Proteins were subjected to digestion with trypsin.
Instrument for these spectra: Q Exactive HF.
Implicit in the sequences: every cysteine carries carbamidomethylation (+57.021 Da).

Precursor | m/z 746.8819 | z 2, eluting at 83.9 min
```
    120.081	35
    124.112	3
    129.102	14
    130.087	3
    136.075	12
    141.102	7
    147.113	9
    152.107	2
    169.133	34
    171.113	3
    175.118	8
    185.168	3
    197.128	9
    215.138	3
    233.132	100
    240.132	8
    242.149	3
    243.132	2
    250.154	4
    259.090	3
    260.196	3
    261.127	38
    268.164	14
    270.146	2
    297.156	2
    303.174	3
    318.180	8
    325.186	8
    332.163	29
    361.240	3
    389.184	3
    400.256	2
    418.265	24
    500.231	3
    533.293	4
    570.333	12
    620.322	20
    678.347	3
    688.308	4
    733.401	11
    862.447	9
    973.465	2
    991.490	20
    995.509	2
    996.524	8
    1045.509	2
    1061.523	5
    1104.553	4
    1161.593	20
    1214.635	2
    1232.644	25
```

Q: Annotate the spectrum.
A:
147.113: y1+ +K
260.196: y2+ +L
533.293: y5+ +SGE
620.322: y6+ +S
733.401: y7+ +I
862.447: y8+ +E
991.490: y9+ +E
1161.593: y11+ +GL
261.127: b2+ +M[+15.9949]I
332.163: b3+ +A
389.184: b4+ +G
129.102: y1-H2O+
130.087: y1-NH3+
197.128: b2-CH4SO+
268.164: b3-CH4SO+
325.186: b4-CH4SO+
233.132: a2+
171.113: internal GL
215.138: internal LE-CO
242.149: internal IAG
243.132: internal LE
259.090: internal EE

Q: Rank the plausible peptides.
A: M[+15.9949]IAGLEEISSGELK (99%)

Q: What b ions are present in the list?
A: b2, b3 and b4.

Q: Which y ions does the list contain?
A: y1, y2, y5, y6, y7, y8, y9 and y11.

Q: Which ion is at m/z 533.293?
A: m/z 533.293 is due to y5+, that is, the last 5 residues (SGELK), charge 1+.